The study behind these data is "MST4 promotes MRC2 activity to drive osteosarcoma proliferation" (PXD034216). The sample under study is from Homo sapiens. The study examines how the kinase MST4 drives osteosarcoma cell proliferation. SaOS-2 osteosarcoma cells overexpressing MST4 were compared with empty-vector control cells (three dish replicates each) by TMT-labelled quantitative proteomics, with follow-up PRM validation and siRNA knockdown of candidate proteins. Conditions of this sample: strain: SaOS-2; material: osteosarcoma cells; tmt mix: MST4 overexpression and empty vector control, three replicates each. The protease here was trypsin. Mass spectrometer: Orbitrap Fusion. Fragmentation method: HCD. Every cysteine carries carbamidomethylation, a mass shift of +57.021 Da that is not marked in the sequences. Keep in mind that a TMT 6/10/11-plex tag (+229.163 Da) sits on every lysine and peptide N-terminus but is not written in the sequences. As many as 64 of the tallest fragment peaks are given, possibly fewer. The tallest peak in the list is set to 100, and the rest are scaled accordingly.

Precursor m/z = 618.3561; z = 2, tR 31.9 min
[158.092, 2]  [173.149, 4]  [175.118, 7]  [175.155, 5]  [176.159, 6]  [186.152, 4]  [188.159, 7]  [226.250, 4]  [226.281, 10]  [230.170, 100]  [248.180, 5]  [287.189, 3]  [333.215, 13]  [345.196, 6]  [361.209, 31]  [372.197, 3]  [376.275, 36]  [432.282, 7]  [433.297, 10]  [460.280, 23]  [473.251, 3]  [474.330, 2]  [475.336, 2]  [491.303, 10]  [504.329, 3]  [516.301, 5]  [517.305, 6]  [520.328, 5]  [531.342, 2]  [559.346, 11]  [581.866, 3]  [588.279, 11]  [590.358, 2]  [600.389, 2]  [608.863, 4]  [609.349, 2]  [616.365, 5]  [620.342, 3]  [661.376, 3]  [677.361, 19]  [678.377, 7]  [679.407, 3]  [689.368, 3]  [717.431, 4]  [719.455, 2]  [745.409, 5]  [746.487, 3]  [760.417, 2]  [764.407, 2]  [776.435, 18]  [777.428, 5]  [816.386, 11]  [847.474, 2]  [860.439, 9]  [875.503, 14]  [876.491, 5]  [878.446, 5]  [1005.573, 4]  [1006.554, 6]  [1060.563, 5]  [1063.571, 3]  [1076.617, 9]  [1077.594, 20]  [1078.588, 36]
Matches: {"MVVGEDK": "very strong"}
Modified residues: only the fixed ones; Elemental formula: C48[13C]8H96N10[15N]2O16S; Error: -1.7 ppm; Share of listed intensity explained: 54%; Protein's organism: Homo sapiens
Assignments:
376.275  y1 +K
491.303  y2 +D
620.342  y3 +E
677.361  y4 +G
776.435  y5 +V
875.503  y6 +V
361.209  b1 +M
460.280  b2 +V
559.346  b3 +V
616.365  b4 +G
745.409  b5 +E
860.439  b6 +D
333.215  a1
432.282  a2
609.349  prec-H2O++
230.170  whole tag